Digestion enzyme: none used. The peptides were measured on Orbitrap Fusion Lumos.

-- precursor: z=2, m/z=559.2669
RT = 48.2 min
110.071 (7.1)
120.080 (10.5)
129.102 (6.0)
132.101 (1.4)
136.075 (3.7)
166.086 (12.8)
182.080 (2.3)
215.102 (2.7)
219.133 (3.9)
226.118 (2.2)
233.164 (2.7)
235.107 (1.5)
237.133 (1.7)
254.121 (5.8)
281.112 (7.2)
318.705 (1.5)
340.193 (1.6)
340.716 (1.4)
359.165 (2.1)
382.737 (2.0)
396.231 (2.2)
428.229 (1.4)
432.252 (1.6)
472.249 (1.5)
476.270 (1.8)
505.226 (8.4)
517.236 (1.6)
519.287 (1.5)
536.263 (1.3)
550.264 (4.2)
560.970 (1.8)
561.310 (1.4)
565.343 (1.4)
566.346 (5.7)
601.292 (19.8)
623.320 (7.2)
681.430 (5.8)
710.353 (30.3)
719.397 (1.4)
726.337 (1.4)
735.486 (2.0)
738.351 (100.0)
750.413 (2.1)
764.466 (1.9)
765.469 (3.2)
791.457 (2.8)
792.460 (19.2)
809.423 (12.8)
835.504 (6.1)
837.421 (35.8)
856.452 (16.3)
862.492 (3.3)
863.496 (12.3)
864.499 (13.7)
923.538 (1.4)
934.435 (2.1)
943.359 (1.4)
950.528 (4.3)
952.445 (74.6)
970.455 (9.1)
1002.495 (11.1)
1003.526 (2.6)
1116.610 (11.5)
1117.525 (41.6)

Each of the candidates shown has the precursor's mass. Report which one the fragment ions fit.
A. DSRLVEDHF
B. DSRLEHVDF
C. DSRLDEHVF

Which one? B, DSRLEHVDF.

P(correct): 99%
Fragment assignments:
110.071: imm(H)
120.080: imm(F)
166.086: y1+
215.102: internal VD
237.133: internal HV
281.112: y2+
359.165: b3+
472.249: b4+
517.236: y4+
550.264: precursor-H2O++
601.292: b5+
710.353: a6+
738.351: b6+
809.423: a7+
837.421: b7+
934.435: b8-H2O+
952.445: b8+
1002.495: y8+
1117.525: precursor+